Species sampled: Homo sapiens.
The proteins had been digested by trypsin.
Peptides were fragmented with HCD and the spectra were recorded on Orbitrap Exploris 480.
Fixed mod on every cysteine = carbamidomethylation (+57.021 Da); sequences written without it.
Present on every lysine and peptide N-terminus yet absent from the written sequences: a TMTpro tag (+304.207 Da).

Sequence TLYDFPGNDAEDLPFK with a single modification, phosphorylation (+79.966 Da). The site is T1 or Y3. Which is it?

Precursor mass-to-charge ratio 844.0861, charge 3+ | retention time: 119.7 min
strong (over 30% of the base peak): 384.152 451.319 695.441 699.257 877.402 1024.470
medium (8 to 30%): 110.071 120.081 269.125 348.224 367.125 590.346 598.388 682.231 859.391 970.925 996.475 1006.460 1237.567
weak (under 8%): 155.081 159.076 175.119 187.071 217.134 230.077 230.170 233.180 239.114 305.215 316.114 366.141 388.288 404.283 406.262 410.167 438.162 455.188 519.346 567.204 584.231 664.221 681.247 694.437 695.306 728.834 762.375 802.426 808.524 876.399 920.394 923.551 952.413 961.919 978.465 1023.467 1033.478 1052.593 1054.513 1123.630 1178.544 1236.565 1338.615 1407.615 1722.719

Looking at b1 at 406.262 and b2 at 519.346, the match is with Y3, not with T1. It sits on Y3: TLY(ph)DFPGNDAEDLPFK.

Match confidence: 99%
Fragment ions: 451.319 [y1] | 598.388 [y2] | 695.441 [y3] | 348.224 [y3++] | 808.524 [y4] | 923.551 [y5] | 1052.593 [y6] | 1123.630 [y7] | 1006.460 [y14++] | 406.262 [b1] | 519.346 [b2] | 762.375 [b3] | 877.402 [b4] | 1024.470 [b5] | 1178.544 [b7] | 1407.615 [b9] | 1722.719 [b12] | 859.391 [b4-H2O] | 996.475 [a5] | 155.081 [int. PG] | 159.076 [int. DA-CO] | 187.071 [int. DA] | 230.077 [int. ND] | 269.125 [int. PGN] | 316.114 [int. DAE] | 384.152 [int. PGND] | 455.188 [int. PGNDA] | 584.231 [int. PGNDAE] | 120.081 [immonium F] | 305.215 [whole tag]